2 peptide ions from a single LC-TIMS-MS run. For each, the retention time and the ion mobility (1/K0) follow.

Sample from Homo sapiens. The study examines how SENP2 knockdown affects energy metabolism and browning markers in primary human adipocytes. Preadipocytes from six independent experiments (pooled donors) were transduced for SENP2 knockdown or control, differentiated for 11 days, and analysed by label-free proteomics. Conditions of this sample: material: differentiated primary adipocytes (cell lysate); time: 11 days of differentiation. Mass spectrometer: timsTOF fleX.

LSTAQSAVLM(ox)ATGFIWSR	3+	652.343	77.4	0.894
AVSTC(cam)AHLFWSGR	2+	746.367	32.1	1.018